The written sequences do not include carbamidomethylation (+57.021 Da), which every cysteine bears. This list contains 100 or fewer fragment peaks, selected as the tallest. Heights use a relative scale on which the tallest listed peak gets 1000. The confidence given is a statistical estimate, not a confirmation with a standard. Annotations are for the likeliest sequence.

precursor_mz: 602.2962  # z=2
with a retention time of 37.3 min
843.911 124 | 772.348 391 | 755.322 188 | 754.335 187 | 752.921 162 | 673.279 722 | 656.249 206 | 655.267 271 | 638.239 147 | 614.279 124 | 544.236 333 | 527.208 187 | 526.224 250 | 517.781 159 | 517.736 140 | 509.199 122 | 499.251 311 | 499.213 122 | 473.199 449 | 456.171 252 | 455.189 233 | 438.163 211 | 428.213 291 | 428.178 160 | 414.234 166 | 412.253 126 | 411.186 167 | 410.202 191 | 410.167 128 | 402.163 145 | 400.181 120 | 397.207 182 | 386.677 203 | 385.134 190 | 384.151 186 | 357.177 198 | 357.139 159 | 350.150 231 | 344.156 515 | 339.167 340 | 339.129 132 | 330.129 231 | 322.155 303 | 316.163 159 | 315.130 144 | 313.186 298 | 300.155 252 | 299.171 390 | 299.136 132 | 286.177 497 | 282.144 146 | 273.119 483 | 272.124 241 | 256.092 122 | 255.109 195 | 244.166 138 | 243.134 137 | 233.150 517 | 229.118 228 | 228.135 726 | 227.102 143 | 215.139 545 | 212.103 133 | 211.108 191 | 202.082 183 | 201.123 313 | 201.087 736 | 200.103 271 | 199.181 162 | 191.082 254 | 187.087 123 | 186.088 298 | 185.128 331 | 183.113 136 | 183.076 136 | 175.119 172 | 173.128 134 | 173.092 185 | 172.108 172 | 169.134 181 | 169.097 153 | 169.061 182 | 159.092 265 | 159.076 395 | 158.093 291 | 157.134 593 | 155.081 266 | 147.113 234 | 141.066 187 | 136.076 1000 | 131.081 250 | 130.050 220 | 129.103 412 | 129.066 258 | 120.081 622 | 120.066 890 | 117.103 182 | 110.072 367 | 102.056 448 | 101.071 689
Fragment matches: {"120.066": "y1", "233.150": "y2", "159.076": "b2", "273.119": "b3", "344.156": "b4", "473.199": "b5", "544.236": "b6", "673.279": "b7", "772.348": "b8", "102.056": "y1-18", "215.139": "y2-18", "286.177": "y3-18", "414.234": "y4-18", "141.066": "b2-18", "255.109": "b3-18", "256.092": "b3-17", "455.189": "b5-18", "456.171": "b5-17", "526.224": "b6-18", "527.208": "b6-17", "655.267": "b7-18", "656.249": "b7-17", "754.335": "b8-18", "755.322": "b8-17", "131.081": "a2", "316.163": "a4", "272.124": "int AEA", "282.144": "int AEV-18", "299.171": "int VQA", "300.155": "int AEV", "313.186": "int QAL", "315.130": "int NAE", "330.129": "int EAE", "339.167": "int EVQ-18", "357.177": "int EVQ", "402.163": "int SNAE", "412.253": "int VQAL", "428.213": "int AEVQ", "101.071": "Q immonium"}
Candidate peptides:
1) ASNAEAEVQALT (confidence 99%)
Modified residues: none | Mass error: -0.0 ppm | Matched intensity: 46% | Bond coverage: 9 of 11 | Termini: one end was not made by the enzyme

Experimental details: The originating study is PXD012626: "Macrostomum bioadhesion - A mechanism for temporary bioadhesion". The material is from Macrostomum lignano. Sample conditions: strain: DV1. The proteins had been digested by trypsin. Instrument: Q Exactive; fragmentation: HCD.